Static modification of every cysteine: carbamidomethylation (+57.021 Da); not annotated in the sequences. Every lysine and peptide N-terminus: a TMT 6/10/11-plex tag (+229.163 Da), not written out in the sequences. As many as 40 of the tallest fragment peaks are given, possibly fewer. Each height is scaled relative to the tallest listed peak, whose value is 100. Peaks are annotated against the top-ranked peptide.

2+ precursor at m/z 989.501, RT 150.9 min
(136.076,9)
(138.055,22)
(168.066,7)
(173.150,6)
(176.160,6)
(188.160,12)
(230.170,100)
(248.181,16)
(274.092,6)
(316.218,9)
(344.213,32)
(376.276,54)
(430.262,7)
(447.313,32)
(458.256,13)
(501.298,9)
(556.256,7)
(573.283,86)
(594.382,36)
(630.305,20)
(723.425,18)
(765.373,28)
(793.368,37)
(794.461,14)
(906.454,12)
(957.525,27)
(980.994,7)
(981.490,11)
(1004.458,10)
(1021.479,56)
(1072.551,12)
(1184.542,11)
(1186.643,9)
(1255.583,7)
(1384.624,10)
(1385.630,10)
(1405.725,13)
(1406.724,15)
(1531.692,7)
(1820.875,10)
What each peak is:
136.076	imm. Y
230.170	intact tag
316.218	a1
344.213	b1
376.276	y1
430.262	a2
447.313	y2
458.256	b2
556.256	b3-NH3
573.283	b3
594.382	y3
630.305	b4
723.425	y4
765.373	a5
793.368	b5
794.461	y5
906.454	b6
957.525	y6
980.994	parent-NH3++
981.490	parent-NH3++ isotope
1004.458	b7-NH3
1021.479	b7
1072.551	y7
1184.542	b8
1255.583	b9
1384.624	b10
1385.630	b10 isotope
1405.725	y10
1406.724	y10 isotope
1531.692	b11
Possible sequences: {"NNDGYIDYAEFAK": "99%"}
Mods: only the fixed ones
Matched intensity: 87%
Cleavages seen: 12 of 12
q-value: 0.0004
Source protein: Multiple coagulation factor deficiency protein 2 (MCFD2, Q8NI22)
Organism: Homo sapiens
Neutral mass: 1976.987 Da
Residues the ladder does not order: none

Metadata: The material is from Homo sapiens. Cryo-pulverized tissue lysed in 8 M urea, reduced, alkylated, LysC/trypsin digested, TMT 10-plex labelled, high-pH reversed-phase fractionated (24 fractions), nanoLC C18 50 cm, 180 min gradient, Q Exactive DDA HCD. The sample: material: lung tissue; clinical group: never-smoker lung adenocarcinoma without EGFR or ALK alteration; extract: tryptic peptides, high-pH reversed-phase fraction, global proteome; fraction: 2. Enzyme: trypsin. The fragmentation method was HCD, and the measurements were made on Q Exactive.